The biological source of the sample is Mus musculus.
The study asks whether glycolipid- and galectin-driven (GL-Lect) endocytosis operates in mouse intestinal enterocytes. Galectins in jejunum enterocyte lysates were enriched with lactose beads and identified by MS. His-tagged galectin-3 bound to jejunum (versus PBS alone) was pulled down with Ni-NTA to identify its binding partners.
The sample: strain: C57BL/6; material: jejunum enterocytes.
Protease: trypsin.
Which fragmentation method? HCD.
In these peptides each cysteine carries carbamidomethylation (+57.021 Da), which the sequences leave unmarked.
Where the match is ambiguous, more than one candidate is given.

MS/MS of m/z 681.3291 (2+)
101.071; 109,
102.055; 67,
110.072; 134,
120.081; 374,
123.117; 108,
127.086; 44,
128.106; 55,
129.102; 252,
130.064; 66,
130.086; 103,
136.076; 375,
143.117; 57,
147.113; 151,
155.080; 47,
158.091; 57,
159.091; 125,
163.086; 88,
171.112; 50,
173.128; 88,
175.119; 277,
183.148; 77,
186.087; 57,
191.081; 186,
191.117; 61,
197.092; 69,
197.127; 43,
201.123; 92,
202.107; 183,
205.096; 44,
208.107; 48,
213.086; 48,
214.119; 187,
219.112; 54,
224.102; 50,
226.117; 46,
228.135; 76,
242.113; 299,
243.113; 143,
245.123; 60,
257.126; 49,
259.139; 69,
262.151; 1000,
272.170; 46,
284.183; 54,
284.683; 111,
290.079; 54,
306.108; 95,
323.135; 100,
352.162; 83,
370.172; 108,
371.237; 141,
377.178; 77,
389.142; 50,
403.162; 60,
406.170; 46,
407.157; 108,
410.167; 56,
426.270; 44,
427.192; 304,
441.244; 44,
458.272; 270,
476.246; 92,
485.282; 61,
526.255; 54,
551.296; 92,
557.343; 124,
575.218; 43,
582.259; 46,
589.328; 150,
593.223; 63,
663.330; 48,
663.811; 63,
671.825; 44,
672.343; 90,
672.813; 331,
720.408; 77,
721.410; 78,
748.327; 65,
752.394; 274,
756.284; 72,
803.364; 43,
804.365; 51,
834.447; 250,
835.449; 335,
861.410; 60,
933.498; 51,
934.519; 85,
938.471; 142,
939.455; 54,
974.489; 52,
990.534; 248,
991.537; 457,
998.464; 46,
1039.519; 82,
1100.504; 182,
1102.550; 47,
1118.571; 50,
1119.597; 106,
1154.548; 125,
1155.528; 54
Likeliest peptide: unidentified
Neutral mass: 1360.644 Da